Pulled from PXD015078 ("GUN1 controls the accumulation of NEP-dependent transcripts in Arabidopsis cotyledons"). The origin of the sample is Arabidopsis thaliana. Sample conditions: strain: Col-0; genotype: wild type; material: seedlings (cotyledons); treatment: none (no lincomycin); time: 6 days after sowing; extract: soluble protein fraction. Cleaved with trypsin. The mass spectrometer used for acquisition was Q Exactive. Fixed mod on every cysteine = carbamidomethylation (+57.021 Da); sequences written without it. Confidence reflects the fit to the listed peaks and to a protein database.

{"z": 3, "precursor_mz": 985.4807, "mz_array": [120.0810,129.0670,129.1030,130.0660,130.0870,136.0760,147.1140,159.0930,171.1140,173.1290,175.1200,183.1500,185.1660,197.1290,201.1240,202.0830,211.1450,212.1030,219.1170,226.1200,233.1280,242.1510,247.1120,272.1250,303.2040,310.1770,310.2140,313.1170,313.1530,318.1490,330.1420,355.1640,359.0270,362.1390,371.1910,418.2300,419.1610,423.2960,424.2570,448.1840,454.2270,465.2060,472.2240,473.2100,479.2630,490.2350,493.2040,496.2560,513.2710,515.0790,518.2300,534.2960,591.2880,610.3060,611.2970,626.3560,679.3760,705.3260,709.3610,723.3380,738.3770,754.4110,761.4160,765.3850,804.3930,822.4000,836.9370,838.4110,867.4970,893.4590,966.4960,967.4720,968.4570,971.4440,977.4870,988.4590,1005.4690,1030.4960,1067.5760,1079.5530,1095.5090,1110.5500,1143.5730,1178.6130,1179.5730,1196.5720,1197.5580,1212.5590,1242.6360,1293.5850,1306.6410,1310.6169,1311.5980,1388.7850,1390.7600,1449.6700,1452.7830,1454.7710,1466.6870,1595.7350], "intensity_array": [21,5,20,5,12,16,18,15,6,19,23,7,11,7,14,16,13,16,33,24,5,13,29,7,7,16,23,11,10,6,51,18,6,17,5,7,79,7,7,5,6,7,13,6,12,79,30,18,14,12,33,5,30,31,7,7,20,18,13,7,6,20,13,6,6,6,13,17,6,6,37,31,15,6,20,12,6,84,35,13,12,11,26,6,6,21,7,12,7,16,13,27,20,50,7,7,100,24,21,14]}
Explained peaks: 147.1140 (y1+); 310.1770 (y2+); 496.2560 (y3+); 610.3060 (y4+); 709.3610 (y5+); 838.4110 (y6+); 1095.5090 (y8+); 1196.5720 (y9+); 1310.6169 (y10+); 705.3260 (y11++); 1466.6870 (y12+); 1595.7350 (y13+); 202.0830 (b2+); 330.1420 (b3+); 493.2040 (b4+); 1005.4690 (b9+); 129.1030 (y1-H2O+); 130.0870 (y1-NH3+); 1293.5850 (y10-NH3+); 1449.6700 (y12-NH3+); 966.4960 (y16-H2O++); 313.1170 (b3-NH3+); 313.1530 (PNT internal); 371.1910 (QIE internal); 513.2710 (PNTSL internal); 626.3560 (PNTSLI internal); 136.0760 (imm. Y); 159.0930 (imm. W)
Possible peptides:
- SNQYPNTSLIQIEGVNTQEEVNWYK (confidence 99%)
Modifications: none | Calculated monoisotopic mass: 2953.4094 Da | Share of listed intensity explained: 28% | Species: Arabidopsis thaliana | Precursor neutral mass: 2953.420 Da | Order taken from the database: S1-N2, P5-L9, I10-I12, Q18-E19